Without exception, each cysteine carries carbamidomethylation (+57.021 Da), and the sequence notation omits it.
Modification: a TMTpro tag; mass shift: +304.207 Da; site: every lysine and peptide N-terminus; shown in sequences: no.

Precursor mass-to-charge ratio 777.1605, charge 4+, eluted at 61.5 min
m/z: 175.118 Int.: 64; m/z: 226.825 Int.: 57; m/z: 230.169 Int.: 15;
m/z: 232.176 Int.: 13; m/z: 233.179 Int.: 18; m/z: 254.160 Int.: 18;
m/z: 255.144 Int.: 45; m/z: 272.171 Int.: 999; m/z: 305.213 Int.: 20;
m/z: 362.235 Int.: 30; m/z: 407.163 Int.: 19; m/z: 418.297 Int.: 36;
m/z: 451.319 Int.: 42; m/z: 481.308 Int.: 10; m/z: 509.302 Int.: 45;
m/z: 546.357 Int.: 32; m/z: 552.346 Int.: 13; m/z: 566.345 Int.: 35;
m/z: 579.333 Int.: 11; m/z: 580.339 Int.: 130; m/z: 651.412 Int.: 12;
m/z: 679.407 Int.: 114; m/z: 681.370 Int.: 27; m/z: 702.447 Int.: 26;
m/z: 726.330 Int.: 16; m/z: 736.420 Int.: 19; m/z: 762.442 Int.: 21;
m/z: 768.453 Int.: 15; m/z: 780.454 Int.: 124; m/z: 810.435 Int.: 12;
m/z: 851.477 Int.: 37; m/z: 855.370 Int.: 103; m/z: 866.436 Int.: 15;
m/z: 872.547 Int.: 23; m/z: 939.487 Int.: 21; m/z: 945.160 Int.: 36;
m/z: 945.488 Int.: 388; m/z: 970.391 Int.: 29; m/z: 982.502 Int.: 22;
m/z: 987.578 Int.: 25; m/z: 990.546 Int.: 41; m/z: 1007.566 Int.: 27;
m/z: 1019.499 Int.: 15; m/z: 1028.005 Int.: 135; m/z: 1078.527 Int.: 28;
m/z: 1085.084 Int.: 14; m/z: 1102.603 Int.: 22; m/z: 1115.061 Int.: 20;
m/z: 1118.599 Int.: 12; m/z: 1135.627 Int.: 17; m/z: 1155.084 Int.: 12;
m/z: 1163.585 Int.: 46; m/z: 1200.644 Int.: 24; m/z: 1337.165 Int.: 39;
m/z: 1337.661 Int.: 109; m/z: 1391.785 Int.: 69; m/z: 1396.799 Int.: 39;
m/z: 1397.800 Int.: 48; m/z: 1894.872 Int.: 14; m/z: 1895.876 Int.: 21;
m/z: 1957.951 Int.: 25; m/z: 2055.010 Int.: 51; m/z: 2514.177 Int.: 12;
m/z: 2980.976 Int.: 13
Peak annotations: y1 at 175.12; y2-H2O at 254.16; y2-NH3 at 255.14; y2 at 272.17; cleaved tag at 305.21; b1 at 362.24; int(PGHD) at 407.16; a2 at 481.31; b2 at 509.30; a3 at 552.35; b3 at 580.34; a4 at 651.41; b4 at 679.41; b5-H2O at 762.44; b5 at 780.45; y20(3+) at 866.44; b13(2+) at 990.55; y16(2+) at 1115.06; y17(2+) at 1163.59
Putative peptide: GFAVTPPELTKDDERYPGHDPR
Estimated confidence: 90%
Modifications: only the fixed ones
Calculated mass: 3104.6176 Da
Explained intensity: 50%
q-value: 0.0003

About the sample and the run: The sample was digested using trypsin. Acquisition instrument: Orbitrap Fusion Lumos.